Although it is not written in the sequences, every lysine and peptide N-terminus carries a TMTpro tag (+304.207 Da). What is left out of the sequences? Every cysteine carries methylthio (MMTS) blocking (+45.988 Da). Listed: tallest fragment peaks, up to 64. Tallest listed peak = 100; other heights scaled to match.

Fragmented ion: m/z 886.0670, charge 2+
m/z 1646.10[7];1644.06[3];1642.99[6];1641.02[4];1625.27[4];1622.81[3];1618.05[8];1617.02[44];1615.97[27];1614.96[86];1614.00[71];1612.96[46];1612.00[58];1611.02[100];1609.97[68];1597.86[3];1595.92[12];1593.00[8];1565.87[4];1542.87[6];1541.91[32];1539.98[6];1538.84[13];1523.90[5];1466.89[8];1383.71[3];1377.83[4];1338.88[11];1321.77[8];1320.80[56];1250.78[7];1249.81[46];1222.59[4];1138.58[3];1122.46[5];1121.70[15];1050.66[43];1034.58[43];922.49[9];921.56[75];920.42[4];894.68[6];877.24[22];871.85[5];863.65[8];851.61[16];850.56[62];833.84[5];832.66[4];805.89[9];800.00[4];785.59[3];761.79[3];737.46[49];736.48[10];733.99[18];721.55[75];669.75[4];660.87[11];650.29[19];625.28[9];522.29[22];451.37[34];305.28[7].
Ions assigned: 451.37 y1 +K; 522.29 y2 +A; 650.29 y3 +Q; 721.55 y4 +A; 1034.58 y7 +IAE; 737.46 b1 +K; 1050.66 b4 +IAE; 1121.70 b5 +A; 1249.81 b6 +Q; 625.28 b6^2; 1320.80 b7 +A; 660.87 b7^2; 832.66 b2-18; 850.56 b2 or y5; 921.56 y6 or b3; 877.24 parent-18^2; 1250.78 b6 iso1; 1321.77 b7 iso1
Peptide matches:
* KIAEAQAK (confidence 99%)
Formula: C61[13C]21H142N14[15N]6O21 | Theoretical neutral mass: 1770.1185 Da | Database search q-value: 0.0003 | Precursor neutral mass: 1770.119 Da | Order taken from the database: I2-E4

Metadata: The material is from Homo sapiens. The sample: strain: neuroblastoma cell line expressing inducible ALK-BirA*; material: cells; extract: streptavidin pull-down of biotinylated proteins. The digesting enzyme was trypsin. Peptides were fragmented with CID and the spectra were recorded on Orbitrap Fusion Lumos. MS2 resolution: low (0.5 m/z tolerance).